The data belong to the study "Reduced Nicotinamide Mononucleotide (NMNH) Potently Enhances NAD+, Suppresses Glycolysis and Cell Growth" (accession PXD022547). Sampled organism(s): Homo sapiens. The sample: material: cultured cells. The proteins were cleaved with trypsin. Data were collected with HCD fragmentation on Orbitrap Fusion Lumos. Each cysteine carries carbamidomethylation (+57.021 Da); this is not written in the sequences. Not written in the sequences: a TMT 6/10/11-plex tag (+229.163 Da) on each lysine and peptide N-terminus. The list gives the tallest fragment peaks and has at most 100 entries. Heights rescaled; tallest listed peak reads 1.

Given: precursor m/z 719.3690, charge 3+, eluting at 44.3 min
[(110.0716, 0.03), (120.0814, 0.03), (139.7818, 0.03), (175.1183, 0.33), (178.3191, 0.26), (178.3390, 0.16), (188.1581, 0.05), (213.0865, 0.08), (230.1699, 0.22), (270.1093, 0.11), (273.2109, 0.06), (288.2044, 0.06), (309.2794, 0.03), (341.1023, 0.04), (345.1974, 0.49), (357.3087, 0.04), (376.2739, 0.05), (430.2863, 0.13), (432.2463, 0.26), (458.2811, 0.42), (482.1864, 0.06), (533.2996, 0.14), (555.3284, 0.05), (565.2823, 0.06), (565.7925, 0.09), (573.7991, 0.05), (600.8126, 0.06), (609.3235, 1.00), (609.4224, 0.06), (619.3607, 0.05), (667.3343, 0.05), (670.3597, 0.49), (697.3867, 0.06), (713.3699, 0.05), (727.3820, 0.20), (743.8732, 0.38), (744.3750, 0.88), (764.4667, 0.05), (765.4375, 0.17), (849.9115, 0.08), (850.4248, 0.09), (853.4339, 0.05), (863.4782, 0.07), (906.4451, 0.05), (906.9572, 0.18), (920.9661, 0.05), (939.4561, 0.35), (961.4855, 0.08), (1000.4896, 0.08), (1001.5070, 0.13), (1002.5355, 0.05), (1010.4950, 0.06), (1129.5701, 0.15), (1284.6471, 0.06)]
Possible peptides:
1. DLPDGPDAPADRQQYLR [0.99]
Elemental formula: C90[13C]4H147N26[15N]O31
Monoisotopic mass: 2155.0861 Da
Explained intensity: 64%
Backbone bonds with an ion: 11 of 16
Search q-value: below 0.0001
Species: Homo sapiens
Observed mass: 2155.085 Da
Residues whose order the peaks leave open: P6-D7, P9-D11, R12-Q14
Explained peaks: y(1) at 175.1183 | y(2) at 288.2044 | y(6) at 863.4782 | y(6)++ at 432.2463 | y(9)++ at 573.7991 | y(10)++ at 609.3235 | y(13)++ at 743.8732 | y(15)++ at 849.9115 | y(16)++ at 906.4451 | b(1) at 345.1974 | b(2) at 458.2811 | b(3) at 555.3284 | b(4) at 670.3597 | b(5) at 727.3820 | b(7) at 939.4561 | b(8) at 1010.4950 | b(14)++ at 853.4339 | y(7)-NH3 at 961.4855 | y(9)-NH3 at 1129.5701 | y(9)-NH3++ at 565.2823 | y(10)-NH3++ at 600.8126 | a(2) at 430.2863 | parent-H2O+++ at 713.3699 | internal PD at 213.0865 | internal PDG at 270.1093 | internal PDGPD at 482.1864 | intact tag at 230.1699